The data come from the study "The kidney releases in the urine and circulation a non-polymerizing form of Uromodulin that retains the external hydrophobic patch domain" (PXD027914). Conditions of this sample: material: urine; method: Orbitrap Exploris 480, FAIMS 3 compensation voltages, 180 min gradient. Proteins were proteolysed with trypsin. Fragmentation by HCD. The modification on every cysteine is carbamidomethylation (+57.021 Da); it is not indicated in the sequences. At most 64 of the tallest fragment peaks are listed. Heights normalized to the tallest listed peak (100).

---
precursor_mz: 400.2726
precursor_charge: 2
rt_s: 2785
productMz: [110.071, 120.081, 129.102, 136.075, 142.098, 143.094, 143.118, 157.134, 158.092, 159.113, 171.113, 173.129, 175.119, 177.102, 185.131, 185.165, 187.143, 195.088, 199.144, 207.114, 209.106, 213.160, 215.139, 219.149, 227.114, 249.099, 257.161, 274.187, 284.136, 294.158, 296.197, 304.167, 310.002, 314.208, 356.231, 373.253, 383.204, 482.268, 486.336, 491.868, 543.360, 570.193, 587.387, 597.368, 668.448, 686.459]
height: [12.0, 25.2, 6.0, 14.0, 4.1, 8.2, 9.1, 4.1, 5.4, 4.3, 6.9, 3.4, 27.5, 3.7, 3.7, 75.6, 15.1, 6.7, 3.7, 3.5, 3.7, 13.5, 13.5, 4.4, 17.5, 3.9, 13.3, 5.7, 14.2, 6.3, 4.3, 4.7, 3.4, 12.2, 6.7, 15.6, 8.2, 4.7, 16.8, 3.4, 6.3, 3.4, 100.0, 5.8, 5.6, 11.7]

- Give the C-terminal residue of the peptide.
  Residue: arginine (R).

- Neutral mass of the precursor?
  By the relation M = (m/z − 1.00728) × 2, M is 798.531 Da.

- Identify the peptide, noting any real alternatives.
  LVTLVVR
Chance of being right: 99%
Other contenders: none found

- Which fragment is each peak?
  587.387,y(5)
185.165,a(2)
175.119,y(1)
486.336,y(4)
373.253,y(3)
187.143,TL-CO internal
213.160,b(2)
215.139,TL internal
257.161,y(2)-NH3
314.208,b(3)
686.459,y(6)
356.231,y(3)-NH3
274.187,y(2)
668.448,y(6)-H2O
158.092,y(1)-NH3
296.197,b(3)-H2O
199.144,VV internal

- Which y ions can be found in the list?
  y1, y2, y3, y4, y5 and y6.

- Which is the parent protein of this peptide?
  Cadherin-related family member 2 (CDHR2, Q9BYE9), residues 889 to 895.